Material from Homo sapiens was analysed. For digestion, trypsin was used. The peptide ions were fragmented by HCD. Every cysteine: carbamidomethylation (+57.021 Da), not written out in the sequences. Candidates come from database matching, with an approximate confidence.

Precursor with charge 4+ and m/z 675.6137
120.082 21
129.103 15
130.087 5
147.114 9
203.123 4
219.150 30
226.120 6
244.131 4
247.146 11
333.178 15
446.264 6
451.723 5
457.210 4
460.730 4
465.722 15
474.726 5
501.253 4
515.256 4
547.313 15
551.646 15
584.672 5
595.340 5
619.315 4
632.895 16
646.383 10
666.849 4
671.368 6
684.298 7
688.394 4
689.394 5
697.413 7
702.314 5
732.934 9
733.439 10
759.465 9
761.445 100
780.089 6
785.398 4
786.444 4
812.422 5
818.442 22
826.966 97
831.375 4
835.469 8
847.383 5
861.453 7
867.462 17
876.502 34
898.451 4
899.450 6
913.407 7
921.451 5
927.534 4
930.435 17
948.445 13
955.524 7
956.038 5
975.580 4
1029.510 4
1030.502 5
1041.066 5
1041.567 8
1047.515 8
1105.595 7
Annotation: 147.114: y1, 333.178: y3, 446.264: y4, 547.313: y5, 646.383: y6, 759.465: y7, 632.895: y11²⁺, 697.413: y12²⁺, 732.934: y13²⁺, 761.445: y14²⁺, 826.966: y15²⁺, 551.646: y15³⁺, 876.502: y16²⁺, 584.672: y16³⁺, 955.524: y18²⁺, 1041.066: y20²⁺, 1105.595: y21²⁺, 780.089: y22³⁺, 818.442: y23³⁺, 867.462: y24³⁺, 247.146: b2, 619.315: b5, 948.445: b9, 474.726: b9²⁺, 1047.515: b10, 921.451: b17²⁺, 129.103: y1-H2O, 130.087: y1-NH3, 930.435: b9-H2O, 465.722: b9-H2O²⁺, 1029.510: b10-H2O, 1030.502: b10-NH3, 515.256: b10-H2O²⁺, 219.150: a2, 244.131: DK internal, 120.082: imm(F), 733.439: y13²⁺ M+1, 1041.567: y20²⁺ M+1
Rank 1: VFDKEGNGTVMGAEIRHVLVTLGEK
Confidence: 99%
Explained intensity: 82%; Bond coverage: 19 of 24; Measured neutral mass: 2698.426 Da; Stretches of unproven order: G6-N7, G8-T9, I15-H17, G23-E24